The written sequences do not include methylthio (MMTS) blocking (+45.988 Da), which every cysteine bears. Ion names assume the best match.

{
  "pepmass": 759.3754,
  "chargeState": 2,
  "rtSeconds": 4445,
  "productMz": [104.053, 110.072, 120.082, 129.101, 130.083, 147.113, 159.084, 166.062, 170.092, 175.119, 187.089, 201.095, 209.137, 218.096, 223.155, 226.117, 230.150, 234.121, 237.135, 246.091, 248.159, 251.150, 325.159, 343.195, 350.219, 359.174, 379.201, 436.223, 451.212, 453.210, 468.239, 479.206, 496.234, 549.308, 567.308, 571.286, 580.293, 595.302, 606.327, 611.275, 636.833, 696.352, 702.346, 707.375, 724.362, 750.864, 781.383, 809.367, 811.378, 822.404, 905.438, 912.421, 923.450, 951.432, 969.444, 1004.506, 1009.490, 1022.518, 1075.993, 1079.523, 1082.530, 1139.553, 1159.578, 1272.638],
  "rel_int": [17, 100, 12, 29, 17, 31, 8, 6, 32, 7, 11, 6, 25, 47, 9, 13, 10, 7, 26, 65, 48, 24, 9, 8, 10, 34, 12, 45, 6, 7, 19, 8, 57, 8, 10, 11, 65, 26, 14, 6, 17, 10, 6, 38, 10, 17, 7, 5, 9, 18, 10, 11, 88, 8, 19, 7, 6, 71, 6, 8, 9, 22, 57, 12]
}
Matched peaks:
  147.11 y(1)
  248.16 y(2)
  379.20 y(3)
  436.22 y(4)
  549.31 y(5)
  606.33 y(6)
  707.38 y(7)
  822.40 y(8)
  923.45 y(9)
  1022.52 y(10)
  1159.58 y(11)
  580.29 y(11)^2
  636.83 y(12)^2
  246.09 b(2)
  359.17 b(3)
  496.23 b(4)
  595.30 b(5)
  696.35 b(6)
  811.38 b(7)
  912.42 b(8)
  969.44 b(9)
  1082.53 b(10)
  1139.55 b(11)
  129.10 y(1)-H2O
  230.15 y(2)-H2O
  905.44 y(9)-H2O
  1004.51 y(10)-H2O
  571.29 y(11)-H2O^2
  479.21 b(4)-NH3
  951.43 b(9)-H2O
  218.10 a(2)
  468.24 a(4)
  567.31 a(5)
  750.86 parent-NH3^2
  223.16 int LH-CO
  237.14 int HV
  251.15 int LH
  350.22 int LHV
  453.21 int HVTD
  104.05 imm M
  110.07 imm H
Matches:
1. NMLHVTDTGIGMTK: near certain, 99%
Modifications: none
Precursor mass error: -1.0 ppm
Stretches of unproven order: N1-M2

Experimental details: The sample was sourced from Gallus gallus. Sample conditions: strain: specific-pathogen-free White Leghorn; material: spleen; time: 4 days post-infection. Protease for the digest: trypsin. The experiment used Q Exactive as its mass spectrometer.